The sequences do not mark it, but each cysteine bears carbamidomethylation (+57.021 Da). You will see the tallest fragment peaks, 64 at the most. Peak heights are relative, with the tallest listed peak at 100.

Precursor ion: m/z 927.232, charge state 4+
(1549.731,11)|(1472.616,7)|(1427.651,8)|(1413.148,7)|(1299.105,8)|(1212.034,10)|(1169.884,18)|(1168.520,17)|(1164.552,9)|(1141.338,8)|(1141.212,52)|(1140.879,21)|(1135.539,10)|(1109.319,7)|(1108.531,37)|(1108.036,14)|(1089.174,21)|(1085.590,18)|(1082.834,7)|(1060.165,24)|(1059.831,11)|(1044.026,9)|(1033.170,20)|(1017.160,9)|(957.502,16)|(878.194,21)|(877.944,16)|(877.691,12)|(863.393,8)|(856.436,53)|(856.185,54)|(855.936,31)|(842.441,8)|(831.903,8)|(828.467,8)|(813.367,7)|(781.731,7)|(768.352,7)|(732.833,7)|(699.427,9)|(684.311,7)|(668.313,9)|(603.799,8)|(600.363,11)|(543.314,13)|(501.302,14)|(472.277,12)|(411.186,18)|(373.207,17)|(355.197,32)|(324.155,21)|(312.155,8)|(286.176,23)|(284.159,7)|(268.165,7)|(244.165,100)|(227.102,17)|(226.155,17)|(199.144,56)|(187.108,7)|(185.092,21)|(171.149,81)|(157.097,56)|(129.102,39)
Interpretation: VVSPPEPEKEEAAKEEATKEEEAIKEEVVKEPK (good, 90%)
Formula: C161H265N39O60
Theoretical neutral mass: 3704.8884 Da
Intensity explained: 52%
Protein: Cell cycle and apoptosis regulator protein 2 (CCAR2, Q8N163)
Precursor neutral mass: 3704.899 Da
Stretches of unproven order: P4-I24, K25-V29, P32-K33
Peak labels: y2 = 244.165 | y3 = 373.207 | y3++ = 187.108 | y4 = 501.302 | y9++ = 543.314 | y30++++ = 855.936 | y31++++ = 877.691 | b2 = 199.144 | b3 = 286.176 | y1-H2O = 129.102 | y2-H2O = 226.155 | y3-H2O = 355.197 | b3-H2O = 268.165 | a2 = 171.149 | internal VSP = 284.159 | internal PPE = 324.155 | internal SPPE = 411.186 | y30++++ iso1 = 856.185 | y30++++ iso2 = 856.436 | y31++++ iso1 = 877.944 | y31++++ iso2 = 878.194

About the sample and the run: The sample was taken from Homo sapiens. Sample details: clinical group: histologically normal; time: adult; material: CD8+ T cells; extract: basic reversed-phase peptide fractionation; method: basic reversed-phase fractionation, LTQ Orbitrap Elite; fraction: 17. The sample was digested using trypsin. Acquired with HCD fragmentation.